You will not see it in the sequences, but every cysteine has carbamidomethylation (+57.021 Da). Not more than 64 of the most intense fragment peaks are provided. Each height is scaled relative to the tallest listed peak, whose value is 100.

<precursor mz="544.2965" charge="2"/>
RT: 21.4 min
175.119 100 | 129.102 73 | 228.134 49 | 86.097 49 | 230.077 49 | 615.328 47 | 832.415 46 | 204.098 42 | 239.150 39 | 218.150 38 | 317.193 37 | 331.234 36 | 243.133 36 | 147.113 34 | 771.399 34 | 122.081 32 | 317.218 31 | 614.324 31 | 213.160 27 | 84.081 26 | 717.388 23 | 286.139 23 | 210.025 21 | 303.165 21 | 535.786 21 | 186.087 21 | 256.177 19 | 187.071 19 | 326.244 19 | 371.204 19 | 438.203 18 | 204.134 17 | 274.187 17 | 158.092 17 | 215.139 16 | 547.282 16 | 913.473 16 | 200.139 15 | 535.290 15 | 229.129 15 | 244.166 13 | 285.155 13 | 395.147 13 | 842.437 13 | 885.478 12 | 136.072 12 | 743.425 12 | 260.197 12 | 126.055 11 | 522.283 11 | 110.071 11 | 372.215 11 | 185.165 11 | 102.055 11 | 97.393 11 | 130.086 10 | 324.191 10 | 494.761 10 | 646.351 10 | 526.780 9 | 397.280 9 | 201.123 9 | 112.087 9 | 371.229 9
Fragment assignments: 175.119: y1 +R; 317.193: y3 +AA; 547.282: y5 +TE; 646.351: y6 +V; 717.388: y7 +A; 832.415: y8 +D; 494.761: y9²⁺ +R; 256.177: b2 +VR; 371.204: b3 +D; 771.399: b7; 842.437: b8 +A; 913.473: b9 +A; 158.092: y1-NH3; 229.129: y2-NH3; 239.150: b2-NH3; 885.478: a9; 535.290: prec-H2O²⁺; 535.786: prec-NH3²⁺; 286.139: internal-DAV; 102.055: immonium E; 112.087: immonium R-NH3
Match: VRDAVTEAAR
Probability correct: 99%
Modifications: none; Mass error: +0.3 ppm; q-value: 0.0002; Stretches of unproven order: T6-E7

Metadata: Origin (species): Porites lobata. Recorded for this sample: material: coral fragment; extract: host S9 post-mitochondrial protein fraction, tryptic digest. Digestion of the proteins employed trypsin. The instrument was Q Exactive, and the fragmentation method was HCD.